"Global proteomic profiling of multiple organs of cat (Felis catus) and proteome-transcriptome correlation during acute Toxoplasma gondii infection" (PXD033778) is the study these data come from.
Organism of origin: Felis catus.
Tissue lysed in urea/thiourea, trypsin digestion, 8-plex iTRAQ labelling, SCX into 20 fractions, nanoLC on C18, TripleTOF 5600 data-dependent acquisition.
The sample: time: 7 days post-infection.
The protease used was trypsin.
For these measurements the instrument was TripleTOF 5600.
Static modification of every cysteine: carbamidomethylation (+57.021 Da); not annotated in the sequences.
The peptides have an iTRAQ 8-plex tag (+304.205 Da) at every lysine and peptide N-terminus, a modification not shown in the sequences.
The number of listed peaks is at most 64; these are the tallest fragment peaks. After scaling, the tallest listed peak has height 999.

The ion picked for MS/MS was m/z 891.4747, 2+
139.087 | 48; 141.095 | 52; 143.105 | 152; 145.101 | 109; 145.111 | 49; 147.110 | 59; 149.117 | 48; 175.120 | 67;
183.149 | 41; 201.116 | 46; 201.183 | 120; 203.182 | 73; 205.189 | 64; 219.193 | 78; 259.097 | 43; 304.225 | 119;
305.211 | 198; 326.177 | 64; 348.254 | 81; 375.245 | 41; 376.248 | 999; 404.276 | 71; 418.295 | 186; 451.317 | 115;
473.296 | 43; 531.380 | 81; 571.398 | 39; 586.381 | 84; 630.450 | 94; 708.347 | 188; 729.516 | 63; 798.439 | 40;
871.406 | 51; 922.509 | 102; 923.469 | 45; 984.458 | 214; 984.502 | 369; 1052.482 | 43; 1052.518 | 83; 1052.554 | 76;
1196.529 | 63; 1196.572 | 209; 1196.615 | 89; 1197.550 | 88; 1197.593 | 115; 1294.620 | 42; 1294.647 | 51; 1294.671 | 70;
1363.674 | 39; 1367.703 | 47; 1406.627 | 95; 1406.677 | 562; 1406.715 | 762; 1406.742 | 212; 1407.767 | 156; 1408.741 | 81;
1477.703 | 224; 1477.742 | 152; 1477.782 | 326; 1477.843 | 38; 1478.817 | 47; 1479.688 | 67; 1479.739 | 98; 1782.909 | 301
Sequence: APLPDLYPFGTMR
Match confidence: near certain
Monoisotopic mass: 1780.9489 Da | Share of listed intensity explained: 36% | Cleavages seen: 7 of 12 | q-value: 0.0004 | Protein: RNA helicase (DDX17, A0ABI7YED6) | Residues: 69-81 | Protein's organism: Felis catus | Residues whose order the peaks leave open: P4-D5, P8-M12
Marked peaks:
175.120 y1
305.211 whole tag
348.254 a1
376.248 b1
473.296 b2
586.381 b3
708.347 y6
871.406 y7
984.502 y8
1196.572 y10
1406.715 y12